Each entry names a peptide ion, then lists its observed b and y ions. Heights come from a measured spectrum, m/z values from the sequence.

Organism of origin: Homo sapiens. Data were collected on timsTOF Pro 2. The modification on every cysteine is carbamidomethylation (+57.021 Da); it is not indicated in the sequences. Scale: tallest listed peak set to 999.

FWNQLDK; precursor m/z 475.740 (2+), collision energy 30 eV
617.325=999 <y5+>
803.405=664 <y6+>
334.155=576 <b2+>
262.140=353 <y2+>
689.341=325 <b5+>
375.224=311 <y3+>
448.198=279 <b3+>
576.257=251 <b4+>
503.282=237 <y4+>

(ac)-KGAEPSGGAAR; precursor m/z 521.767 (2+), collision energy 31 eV
815.401=999 <y9+>
612.299=558 <b6+>
726.342=456 <b8+>
299.171=345 <b3+>
744.363=269 <y8+>
797.379=259 <b9+>

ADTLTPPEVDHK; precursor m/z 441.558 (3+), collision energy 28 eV
724.362=999 <y6+>
821.415=815 <y7+>
627.310=588 <y5+>
922.463=453 <y8+>
284.172=255 <y2+>

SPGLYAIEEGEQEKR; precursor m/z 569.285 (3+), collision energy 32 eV
594.796=999 <y10++>
676.328=966 <y11++>
518.261=955 <b5+>
559.278=944 <y9++>
702.382=933 <b7+>
560.315=801 <y4+>
809.907=790 <y14++>
875.422=758 <y7+>
1004.464=736 <y8+>
761.381=724 <y13++>
1188.585=702 <y10+>
746.379=527 <y6+>

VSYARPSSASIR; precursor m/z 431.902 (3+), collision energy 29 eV
597.815=999 <y11++>
437.249=476 <y8++>
533.304=405 <y5+>
717.389=396 <y7+>
472.767=392 <y9++>
554.299=392 <y10++>
375.235=266 <y3+>
446.272=245 <y4+>
359.198=240 <y7++>
620.336=122 <y6+>

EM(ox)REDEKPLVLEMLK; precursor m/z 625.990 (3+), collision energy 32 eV
535.836=999 <y9++>
471.788=902 <y8++>
572.769=748 <b9++>
467.700=677 <b7++>
845.516=580 <y7+>
678.845=541 <b11++>
806.299=516 <b6+>
934.393=509 <b7+>
677.256=496 <b5+>
600.357=490 <y10++>
1199.707=490 <y10+>
622.303=445 <b10++>
942.569=419 <y8+>
722.392=393 <y12++>
808.887=393 <b13++>
391.237=348 <y3+>
732.432=309 <y6+>
562.229=290 <b4+>
633.364=213 <y5+>

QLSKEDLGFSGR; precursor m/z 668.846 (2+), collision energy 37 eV
636.346=999 <y6+>
1095.543=498 <y10+>
329.182=435 <b3+>
523.262=376 <y5+>
814.430=360 <b7+>
457.277=298 <b4+>
1105.552=278 <b10+>
701.346=274 <b6+>
1008.511=266 <y9+>
466.241=255 <y4+>
586.320=239 <b5+>
319.172=227 <y3+>
242.150=215 <b2+>
880.416=208 <y8+>
751.373=184 <y7+>
1208.627=141 <y11+>
1018.520=43 <b9+>

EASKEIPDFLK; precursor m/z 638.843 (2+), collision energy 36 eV
870.420=999 <b8+>
1076.599=934 <y9+>
260.197=703 <y2+>
619.345=564 <y5+>
288.119=537 <b3+>
658.341=537 <b6+>
522.292=462 <y4+>
732.429=407 <y6+>
407.265=370 <y3+>
1017.489=314 <b9+>
755.393=204 <b7+>

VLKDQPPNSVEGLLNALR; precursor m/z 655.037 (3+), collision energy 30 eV
885.515=999 <y8+>
539.798=893 <b10++>
756.473=705 <y7+>
359.240=643 <y3+>
341.255=593 <b3+>
681.393=587 <b6+>
979.521=575 <b9+>
341.200=562 <b6++>
604.320=549 <b11++>
875.976=506 <y16++>
288.203=481 <y2+>
490.264=462 <b9++>
1185.659=462 <y11+>
892.489=437 <b8+>
641.859=425 <y12++>
932.518=425 <y17++>
1264.653=425 <b12+>
473.283=393 <y4+>
699.451=393 <y6+>
586.367=375 <y5+>
1207.632=362 <b11+>
584.340=343 <b5+>
456.282=331 <b4+>
1071.616=331 <y10+>
689.372=319 <b13++>
213.160=293 <b2+>
1078.589=287 <b10+>
984.584=225 <y9+>
690.386=175 <y13++>

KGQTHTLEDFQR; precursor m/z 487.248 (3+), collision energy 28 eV
450.246=999 <y3+>
666.321=971 <y11++>
694.315=844 <y5+>
327.172=629 <b6++>
807.400=558 <y6+>
448.235=524 <b8++>
643.312=469 <b11++>
653.337=464 <b6+>
415.230=458 <b4+>
573.781=425 <y9++>
383.714=386 <b7++>
565.273=386 <y4+>
303.178=370 <y2+>
552.289=353 <b5+>
1146.554=348 <y9+>
1045.506=337 <y8+>
505.749=326 <b9++>
1157.559=265 <b10+>
766.421=243 <b7+>
404.203=144 <y6++>
637.810=116 <y10++>
523.257=55 <y8++>
908.447=50 <y7+>

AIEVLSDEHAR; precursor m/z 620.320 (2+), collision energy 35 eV
383.215=999 <y3+>
413.239=999 <b4+>
714.317=964 <y6+>
926.469=709 <y8+>
827.401=697 <y7+>
1168.596=674 <y10+>
857.425=546 <b8+>
1055.512=441 <y9+>